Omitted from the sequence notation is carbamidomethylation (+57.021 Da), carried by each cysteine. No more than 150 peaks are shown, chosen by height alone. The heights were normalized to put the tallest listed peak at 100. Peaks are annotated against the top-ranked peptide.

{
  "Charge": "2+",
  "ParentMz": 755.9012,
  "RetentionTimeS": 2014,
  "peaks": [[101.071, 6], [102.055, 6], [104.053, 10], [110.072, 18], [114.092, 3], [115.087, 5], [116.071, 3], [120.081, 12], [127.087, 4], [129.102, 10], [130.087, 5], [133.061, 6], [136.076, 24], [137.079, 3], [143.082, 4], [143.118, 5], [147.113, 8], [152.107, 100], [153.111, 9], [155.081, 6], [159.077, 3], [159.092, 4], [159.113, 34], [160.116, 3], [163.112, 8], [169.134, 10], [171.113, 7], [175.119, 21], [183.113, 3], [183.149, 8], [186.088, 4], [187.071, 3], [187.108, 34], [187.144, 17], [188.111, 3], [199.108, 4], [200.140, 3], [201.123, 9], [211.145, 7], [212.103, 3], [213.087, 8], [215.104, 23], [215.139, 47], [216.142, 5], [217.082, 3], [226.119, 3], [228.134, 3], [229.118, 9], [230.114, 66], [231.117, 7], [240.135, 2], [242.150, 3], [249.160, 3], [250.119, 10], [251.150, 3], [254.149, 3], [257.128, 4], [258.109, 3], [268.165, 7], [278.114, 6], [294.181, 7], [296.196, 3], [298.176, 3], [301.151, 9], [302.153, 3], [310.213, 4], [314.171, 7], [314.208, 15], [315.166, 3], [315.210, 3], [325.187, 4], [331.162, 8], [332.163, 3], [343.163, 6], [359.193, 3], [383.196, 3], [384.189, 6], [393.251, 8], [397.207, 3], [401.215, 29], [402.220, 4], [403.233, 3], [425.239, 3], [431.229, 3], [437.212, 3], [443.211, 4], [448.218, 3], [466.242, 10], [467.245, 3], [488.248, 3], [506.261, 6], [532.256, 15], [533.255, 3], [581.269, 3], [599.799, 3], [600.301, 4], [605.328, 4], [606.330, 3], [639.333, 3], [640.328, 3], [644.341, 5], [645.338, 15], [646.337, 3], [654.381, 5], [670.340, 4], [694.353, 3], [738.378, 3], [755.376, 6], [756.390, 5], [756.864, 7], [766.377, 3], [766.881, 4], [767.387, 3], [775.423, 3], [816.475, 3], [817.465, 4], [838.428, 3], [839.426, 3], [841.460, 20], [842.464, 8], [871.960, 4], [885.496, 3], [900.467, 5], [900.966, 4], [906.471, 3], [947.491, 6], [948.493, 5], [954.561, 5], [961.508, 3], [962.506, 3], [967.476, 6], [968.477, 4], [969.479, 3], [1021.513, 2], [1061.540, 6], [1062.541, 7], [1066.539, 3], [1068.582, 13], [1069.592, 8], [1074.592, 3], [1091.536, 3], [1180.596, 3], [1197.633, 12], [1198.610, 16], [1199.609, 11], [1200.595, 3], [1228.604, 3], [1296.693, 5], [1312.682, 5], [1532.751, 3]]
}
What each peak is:
y1 +R: 175.119
y3 +PE: 401.215
y4 +M: 532.256
y5 +L: 645.338
y6 +K[Crotonyl]: 841.460
y8 +NI: 1068.582
y9 +E: 1197.633
y10 +V: 1296.693
b2 +DV: 215.104
b3 +V: 314.171
b4 +E: 443.211
b6 +NI: 670.340
y3-NH3: 384.189
y9-NH3: 1180.596
a2: 187.108
VEN internal: 343.163
imm(E): 102.055
imm(M): 104.053
a2+i: 188.111
y3+i: 402.220
y4+i: 533.255
y5+i: 646.337
y6+i: 842.464
y8+i: 1069.592
Rank 1: DVVENIK[Crotonyl]LMPER
ID confidence: very high, 99%
Other candidates: none close
Mods: crotonylation on K7
Molecular formula: C66H111N17O21S
Mass error: +1.1 ppm
Intensity explained: 23%
Observed mass: 1509.788 Da
Residues the ladder does not order: D1-V2, N5-I6, P10-E11

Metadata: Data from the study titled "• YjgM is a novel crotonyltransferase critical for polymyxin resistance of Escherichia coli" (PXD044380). Organism of origin: Escherichia coli. Experimental condition: material: whole-cell protein; genotype: wild type; extract: crotonyl-lysine peptide enrichment. Digestion of the proteins employed trypsin. The fragmentation method was HCD, and the measurements were made on Q Exactive.